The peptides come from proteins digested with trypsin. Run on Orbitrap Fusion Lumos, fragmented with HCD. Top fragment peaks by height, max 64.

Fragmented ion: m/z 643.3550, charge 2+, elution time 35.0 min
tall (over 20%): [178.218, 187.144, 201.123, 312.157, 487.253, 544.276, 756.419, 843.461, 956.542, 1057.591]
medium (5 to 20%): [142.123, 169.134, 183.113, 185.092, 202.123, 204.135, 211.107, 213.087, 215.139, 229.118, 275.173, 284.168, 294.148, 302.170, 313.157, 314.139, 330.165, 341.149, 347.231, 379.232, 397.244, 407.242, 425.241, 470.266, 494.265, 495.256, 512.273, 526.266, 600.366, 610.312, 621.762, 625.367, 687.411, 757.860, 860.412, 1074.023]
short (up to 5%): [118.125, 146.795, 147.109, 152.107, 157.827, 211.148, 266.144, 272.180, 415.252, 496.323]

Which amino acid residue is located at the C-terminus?
Lysine, i.e. K.

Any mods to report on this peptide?
No, there is none to report.

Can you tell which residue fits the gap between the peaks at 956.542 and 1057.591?
The gap equals 101.049 and corresponds to threonine (T), which has a residue mass of 101.048.

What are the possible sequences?
EVTISLVGPDAGK
Match confidence: very strong, 99%

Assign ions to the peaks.
- int. PD-CO, 185.09
- int. TI-CO, 187.14
- a2, 201.12
- y2, 204.14
- b2-H2O, 211.11
- int. PD, 213.09
- int. TI, 215.14
- b2, 229.12
- y3, 275.17
- a3, 302.17
- b3-H2O, 312.16
- b3, 330.17
- int. GPDA, 341.15
- b4-H2O, 425.24
- y10-NH3(2+), 470.27
- y5, 487.25
- b5-H2O, 512.27
- y6-H2O, 526.27
- y6, 544.28
- b6-H2O, 625.37
- y8, 756.42
- y9, 843.46
- y10, 956.54
- y11, 1057.59

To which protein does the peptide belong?
Allophycocyanin beta chain (apcB, P59857, Pyropia yezoensis), residues 135 to 147; it is shared, with other genes numbering 1.